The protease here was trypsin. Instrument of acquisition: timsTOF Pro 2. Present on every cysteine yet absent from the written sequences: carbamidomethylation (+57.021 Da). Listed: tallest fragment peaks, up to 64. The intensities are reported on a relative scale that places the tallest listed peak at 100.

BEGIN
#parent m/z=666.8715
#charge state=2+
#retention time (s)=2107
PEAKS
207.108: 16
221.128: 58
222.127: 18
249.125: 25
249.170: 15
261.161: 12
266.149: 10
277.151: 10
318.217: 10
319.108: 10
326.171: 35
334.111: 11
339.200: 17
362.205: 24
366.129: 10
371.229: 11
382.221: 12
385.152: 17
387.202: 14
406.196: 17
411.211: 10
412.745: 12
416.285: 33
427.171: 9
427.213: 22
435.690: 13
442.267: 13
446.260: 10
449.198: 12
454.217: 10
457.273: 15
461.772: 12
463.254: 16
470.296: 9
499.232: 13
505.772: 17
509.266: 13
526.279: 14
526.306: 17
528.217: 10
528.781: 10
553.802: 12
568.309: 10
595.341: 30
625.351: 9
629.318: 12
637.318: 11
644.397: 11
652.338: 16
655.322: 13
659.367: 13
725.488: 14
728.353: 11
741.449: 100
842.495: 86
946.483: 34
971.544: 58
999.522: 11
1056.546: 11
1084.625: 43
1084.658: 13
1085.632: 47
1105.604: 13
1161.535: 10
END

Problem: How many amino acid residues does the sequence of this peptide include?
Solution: Peptide length = 12 residues.

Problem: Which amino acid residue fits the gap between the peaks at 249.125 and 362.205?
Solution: Between the peaks lies a gap of 113.080, matching leucine or isoleucine (L/I), for which the residue mass is 113.084.

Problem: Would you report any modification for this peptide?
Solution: No, there is none to report.

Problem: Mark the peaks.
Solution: 416.285 [y4+]; 644.397 [y6+]; 741.449 [y7+]; 371.229 [y7++]; 842.495 [y8+]; 971.544 [y9+]; 1084.625 [y10+]; 249.125 [b2+]; 362.205 [b3+]; 412.745 [y8-H2O++]; 221.128 [a2+]; 326.171 [int. PLD]; 595.341 [int. PLDVGI]; 1085.632 [y10+ isotope]

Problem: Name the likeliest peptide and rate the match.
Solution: TFLETPLDVGIK
ID confidence: confident
Alternatives: none